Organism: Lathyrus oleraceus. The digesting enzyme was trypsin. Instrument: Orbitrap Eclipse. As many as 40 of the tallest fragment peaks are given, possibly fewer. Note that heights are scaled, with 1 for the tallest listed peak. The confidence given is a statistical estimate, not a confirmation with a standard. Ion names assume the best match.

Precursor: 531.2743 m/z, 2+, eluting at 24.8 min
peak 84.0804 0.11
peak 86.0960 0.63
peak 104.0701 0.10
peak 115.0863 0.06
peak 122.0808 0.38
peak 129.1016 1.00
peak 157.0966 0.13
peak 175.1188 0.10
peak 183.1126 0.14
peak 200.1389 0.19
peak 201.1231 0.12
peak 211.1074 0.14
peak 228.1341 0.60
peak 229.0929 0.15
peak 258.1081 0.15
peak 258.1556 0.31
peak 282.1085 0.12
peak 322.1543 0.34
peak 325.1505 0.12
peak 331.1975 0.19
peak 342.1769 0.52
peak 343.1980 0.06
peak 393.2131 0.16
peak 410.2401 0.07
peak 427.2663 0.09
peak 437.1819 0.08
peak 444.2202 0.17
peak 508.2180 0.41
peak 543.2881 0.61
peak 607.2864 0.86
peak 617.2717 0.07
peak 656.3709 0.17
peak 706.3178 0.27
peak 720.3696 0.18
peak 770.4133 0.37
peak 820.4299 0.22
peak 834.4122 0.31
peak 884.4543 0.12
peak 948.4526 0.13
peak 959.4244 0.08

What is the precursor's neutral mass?
1060.534 Da, the result of (m/z minus 1.00728) times 2.

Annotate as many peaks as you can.
y1 (175.1188), y2 (322.1543), y3 (437.1819), y4 (508.2180), y5 (607.2864), y6 (720.3696), y7 (834.4122), y8 (948.4526), b2 (228.1341), b3 (342.1769), y2-CH4SO (258.1556), y4-CH4SO (444.2202), y5-CH4SO (543.2881), y6-CH4SO (656.3709), y7-CH4SO (770.4133), y8-CH4SO (884.4543), b2-NH3 (211.1074), b3-NH3 (325.1505), a2 (200.1389), internal-NN (229.0929), immonium L/I (86.0960)

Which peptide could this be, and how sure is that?
INNIVADM[+15.9949]R (0.99)

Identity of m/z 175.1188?
m/z 175.1188 is identified as y1, representing the last residue (R), charge 1+.

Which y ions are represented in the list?
y1, y2, y3, y4, y5, y6, y7 and y8.

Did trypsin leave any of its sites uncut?
No, none.